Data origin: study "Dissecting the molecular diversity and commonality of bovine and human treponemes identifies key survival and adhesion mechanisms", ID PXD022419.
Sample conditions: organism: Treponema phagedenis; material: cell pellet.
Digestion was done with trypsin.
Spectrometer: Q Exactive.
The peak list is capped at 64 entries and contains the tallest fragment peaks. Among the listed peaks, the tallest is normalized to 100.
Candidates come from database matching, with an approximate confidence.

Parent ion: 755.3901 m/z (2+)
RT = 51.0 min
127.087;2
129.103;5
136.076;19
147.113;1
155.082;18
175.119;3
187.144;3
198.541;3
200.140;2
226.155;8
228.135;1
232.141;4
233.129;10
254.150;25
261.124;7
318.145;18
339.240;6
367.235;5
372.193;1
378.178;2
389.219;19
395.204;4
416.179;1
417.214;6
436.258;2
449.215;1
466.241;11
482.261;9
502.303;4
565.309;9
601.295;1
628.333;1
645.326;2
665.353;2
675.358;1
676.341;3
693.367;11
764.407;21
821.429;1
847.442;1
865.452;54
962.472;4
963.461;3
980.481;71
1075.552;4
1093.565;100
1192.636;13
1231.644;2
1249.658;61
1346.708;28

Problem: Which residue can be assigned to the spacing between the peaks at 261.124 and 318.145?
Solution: Between the peaks lies a gap of 57.021, matching glycine (G), for which the residue mass is 57.021.

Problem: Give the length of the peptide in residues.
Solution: Length: 14 residues.

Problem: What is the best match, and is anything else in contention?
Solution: YPGVLDTAQVAYGR (confidence 99%)

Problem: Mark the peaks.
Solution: [(127.087, "internal PG-CO"), (136.076, "imm Y"), (155.082, "internal PG"), (175.119, "y1"), (200.140, "internal QV-CO"), (228.135, "internal QV"), (232.141, "y2"), (233.129, "a2"), (254.150, "internal PGV"), (261.124, "b2"), (318.145, "b3"), (367.235, "internal PGVL"), (378.178, "y3-NH3"), (389.219, "a4"), (395.204, "y3"), (416.179, "internal DTAQ"), (417.214, "b4"), (449.215, "y4-NH3"), (466.241, "y4"), (482.261, "internal PGVLD"), (565.309, "y5"), (645.326, "b6"), (676.341, "y6-NH3"), (693.367, "y6"), (764.407, "y7"), (847.442, "y8-H2O"), (865.452, "y8"), (962.472, "y9-H2O"), (963.461, "y9-NH3"), (980.481, "y9"), (1075.552, "y10-H2O"), (1093.565, "y10"), (1192.636, "y11"), (1231.644, "y12-H2O"), (1249.658, "y12"), (1346.708, "y13")]